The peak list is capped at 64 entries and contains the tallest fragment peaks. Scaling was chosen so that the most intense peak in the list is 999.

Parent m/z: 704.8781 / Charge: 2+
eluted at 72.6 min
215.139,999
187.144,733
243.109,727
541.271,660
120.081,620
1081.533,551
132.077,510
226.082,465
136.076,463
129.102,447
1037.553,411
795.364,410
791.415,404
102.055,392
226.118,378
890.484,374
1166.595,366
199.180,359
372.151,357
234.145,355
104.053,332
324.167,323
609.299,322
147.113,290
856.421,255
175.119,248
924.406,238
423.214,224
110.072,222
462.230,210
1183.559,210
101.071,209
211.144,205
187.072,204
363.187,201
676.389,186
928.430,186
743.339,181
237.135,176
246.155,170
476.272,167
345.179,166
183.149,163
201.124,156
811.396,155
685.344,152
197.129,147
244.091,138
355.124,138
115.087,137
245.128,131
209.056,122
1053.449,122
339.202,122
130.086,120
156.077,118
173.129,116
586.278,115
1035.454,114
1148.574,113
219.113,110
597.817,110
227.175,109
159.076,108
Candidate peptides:
1) TILPQLSYC[+57.0215]VSK	99%
Mods: carbamidomethylation on C9 | Calculated monoisotopic mass: 1407.7432 Da | Backbone bonds with an ion: 6 of 11 | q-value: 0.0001 | Protein's organism: Giardia intestinalis | Measured neutral mass: 1407.742 Da | Order not fixed by the main ion series: T1-I2, P4-Q5, S7-V10
Assigned peaks:
b2: 215.139
a2: 187.144
y9++: 541.271
y9: 1081.533
Imm-Y: 136.076
y1-H2O: 129.102
y2: 234.145
y1: 147.113
y7: 856.421
Imm-Q: 101.071
y6: 743.339
b2-H2O: 197.129
internal-LPQ: 339.202
y1-NH3: 130.086
y10++: 597.817

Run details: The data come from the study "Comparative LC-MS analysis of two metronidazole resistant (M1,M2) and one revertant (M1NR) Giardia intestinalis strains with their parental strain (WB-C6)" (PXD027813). The sample was obtained from Giardia lamblia ATCC 50803. Recorded for this sample: material: trophozoite cells; medium: TYI-S-33; strain: WB-C6; genotype: parental, metronidazole sensitive. Digested with trypsin. Fragmentation: HCD; instrument: Q Exactive Plus.